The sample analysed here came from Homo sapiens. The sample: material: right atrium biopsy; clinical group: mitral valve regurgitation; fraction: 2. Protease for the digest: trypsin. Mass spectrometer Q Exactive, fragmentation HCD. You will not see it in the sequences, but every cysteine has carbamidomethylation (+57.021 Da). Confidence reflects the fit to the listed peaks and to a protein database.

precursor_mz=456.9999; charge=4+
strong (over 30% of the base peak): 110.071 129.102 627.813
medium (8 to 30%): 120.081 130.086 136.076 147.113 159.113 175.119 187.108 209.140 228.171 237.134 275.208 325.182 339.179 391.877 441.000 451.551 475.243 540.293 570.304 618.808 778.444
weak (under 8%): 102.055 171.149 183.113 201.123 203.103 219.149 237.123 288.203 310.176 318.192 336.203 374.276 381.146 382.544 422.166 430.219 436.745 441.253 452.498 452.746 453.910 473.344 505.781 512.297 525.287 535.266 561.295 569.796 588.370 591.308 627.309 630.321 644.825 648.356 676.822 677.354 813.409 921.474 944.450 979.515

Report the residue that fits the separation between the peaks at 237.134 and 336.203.
The observed gap, 99.069, agrees with the residue mass of valine (V), 99.068.

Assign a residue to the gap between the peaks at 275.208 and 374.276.
Subtraction gives 99.068, which matches the residue mass of valine (V) (99.068).

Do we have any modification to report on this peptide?
Yes, oxidation on M11.

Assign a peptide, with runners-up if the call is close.
1. HVVFGHVKEGM(ox)DVVKK, 0.99

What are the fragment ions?
147.113,y(1)
275.208,y(2)
374.276,y(3)
473.344,y(4)
588.370,y(5)
921.474,y(8)
525.287,y(9)^2
237.134,b(2)
336.203,b(3)
540.293,b(5)
677.354,b(6)
339.179,b(6)^2
676.822,b(12)^2
451.551,b(12)^3
129.102,y(1)-18
130.086,y(1)-17
318.192,b(3)-18
209.140,a(2)
512.297,a(5)
441.000,precursor-64^4
452.498,precursor-18^4
452.746,precursor-17^4
102.055,immonium E
110.071,immonium H
120.081,immonium F
441.253,precursor-64^4+i

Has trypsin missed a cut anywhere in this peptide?
It contains 2, located after K8 and K15.

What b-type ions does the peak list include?
b2, b3, b5, b6 and b12.